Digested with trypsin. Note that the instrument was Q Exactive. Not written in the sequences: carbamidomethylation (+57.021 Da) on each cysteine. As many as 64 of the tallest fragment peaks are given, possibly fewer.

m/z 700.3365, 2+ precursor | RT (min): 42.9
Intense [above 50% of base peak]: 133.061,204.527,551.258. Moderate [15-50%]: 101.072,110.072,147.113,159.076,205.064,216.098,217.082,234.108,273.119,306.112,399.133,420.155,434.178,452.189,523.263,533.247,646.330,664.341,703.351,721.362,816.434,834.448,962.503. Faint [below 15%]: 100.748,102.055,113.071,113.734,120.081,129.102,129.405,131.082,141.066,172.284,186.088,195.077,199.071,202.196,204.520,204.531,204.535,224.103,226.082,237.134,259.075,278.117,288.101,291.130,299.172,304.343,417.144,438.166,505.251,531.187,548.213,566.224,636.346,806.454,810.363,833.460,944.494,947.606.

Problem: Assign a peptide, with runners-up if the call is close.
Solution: EGQHVIGLQM[Oxidation]GTN
Match confidence: 99%
Close rivals: n/a

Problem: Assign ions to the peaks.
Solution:
y1	133.061
b5	551.258
b6	664.341
b8	834.448
Q immonium	101.072
y2	234.108
b4	452.189
b6-H2O	646.330
H immonium	110.072
int. M[Oxidation]G	205.064
a5	523.263
b7	721.362
y3-H2O	273.119
y2-H2O	216.098
b7-H2O	703.351
b8-H2O	816.434
b9	962.503
b5-H2O	533.247
b4-H2O	434.178
y2-NH3	217.082
y4-H2O	420.155
a2	159.076
int. M[Oxidation]GT	306.112
a8	806.454
a6	636.346
b9-H2O	944.494
y3	291.130
y5-H2O	548.213
int. HV	237.134
y5	566.224
y4	438.166
a1	102.055
int. GLQ	299.172
int. M[Oxidation]GT-H2O	288.101
int. GQ	186.088

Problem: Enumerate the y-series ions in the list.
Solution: y1, y2, y3, y4 and y5.